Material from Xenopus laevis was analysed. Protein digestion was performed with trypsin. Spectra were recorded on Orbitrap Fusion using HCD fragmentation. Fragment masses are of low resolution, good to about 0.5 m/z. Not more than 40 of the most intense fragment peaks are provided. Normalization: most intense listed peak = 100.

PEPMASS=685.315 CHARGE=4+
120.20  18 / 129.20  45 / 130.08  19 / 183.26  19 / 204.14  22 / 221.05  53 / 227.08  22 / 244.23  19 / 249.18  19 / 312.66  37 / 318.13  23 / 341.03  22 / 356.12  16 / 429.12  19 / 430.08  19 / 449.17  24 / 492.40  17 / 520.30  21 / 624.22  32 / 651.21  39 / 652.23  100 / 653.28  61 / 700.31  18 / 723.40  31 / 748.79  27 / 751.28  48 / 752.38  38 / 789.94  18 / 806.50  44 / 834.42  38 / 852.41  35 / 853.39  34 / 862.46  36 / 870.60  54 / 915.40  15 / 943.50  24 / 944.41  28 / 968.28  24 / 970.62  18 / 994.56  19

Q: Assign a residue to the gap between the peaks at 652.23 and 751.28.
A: Between the peaks lies a gap of 99.05, matching valine (V), for which the residue mass is 99.07.

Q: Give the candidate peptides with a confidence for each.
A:
1) SRGFGFVTFENVDDAKDAMMAMNGK (very strong)

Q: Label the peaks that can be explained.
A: y2 204.14, y3 318.13, y4 449.17, y5 520.30, y6 651.21, y9 968.28, y14++ 748.79, y16++ 870.60, y18++ 994.56, b6 652.23, b7 751.28, b8 852.41, b17++ 943.50, b2-NH3 227.08, b4-H2O 430.08, b8-H2O 834.42, b2 or b5-H2O++ 244.23, F immonium 120.20

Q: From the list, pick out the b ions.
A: b6, b7, b8 and b17.

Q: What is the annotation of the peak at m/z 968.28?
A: Ion y9 is the peak at m/z 968.28: the last 9 residues (DAMMAMNGK), charge 1+.

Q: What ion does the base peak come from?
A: What appears at m/z 652.23 is b6, namely the first 6 residues (SRGFGF), charge 1+.